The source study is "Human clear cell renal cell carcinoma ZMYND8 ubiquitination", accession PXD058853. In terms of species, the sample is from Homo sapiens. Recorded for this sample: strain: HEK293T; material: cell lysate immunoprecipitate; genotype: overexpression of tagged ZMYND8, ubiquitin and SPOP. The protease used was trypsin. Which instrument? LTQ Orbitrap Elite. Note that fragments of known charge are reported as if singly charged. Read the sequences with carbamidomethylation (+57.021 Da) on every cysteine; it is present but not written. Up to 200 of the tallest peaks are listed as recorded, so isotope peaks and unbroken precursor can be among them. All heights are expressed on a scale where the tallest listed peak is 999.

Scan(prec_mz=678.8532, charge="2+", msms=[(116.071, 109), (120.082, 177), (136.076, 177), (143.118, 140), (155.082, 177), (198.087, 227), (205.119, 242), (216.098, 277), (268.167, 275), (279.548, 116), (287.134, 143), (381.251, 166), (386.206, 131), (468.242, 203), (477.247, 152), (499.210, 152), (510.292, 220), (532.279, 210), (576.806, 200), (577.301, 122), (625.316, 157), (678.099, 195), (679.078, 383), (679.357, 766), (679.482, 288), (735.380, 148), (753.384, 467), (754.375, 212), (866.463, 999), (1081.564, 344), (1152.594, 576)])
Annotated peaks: 866.463 -> b9, 1152.594 -> b12, 753.384 -> b8, 1081.564 -> b11, 216.098 -> SQ internal, 268.167 -> b3, 205.119 -> y2, 198.087 -> SQ-18 internal, 510.292 -> b5, 155.082 -> b2, 381.251 -> b4, 625.316 -> b6, 735.380 -> b8-18, 287.134 -> SQA internal, 386.206 -> y4-18
Leading candidate: GPLLEDGALSQAVS
Estimated probability: 99%
PTMs: none; Formula: C58H97N15O22; Theoretical neutral mass: 1355.6933 Da; Mass error: -1.0 ppm; Intensity explained: 56%; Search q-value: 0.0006; Protein: Protein FAM98A (FAM98A, Q8NCA5); Precursor neutral mass: 1355.692 Da; Cleavage: one end was not made by the enzyme; Residues whose order the peaks leave open: G1-P2, G7-A8, S10-Q11, V13-S14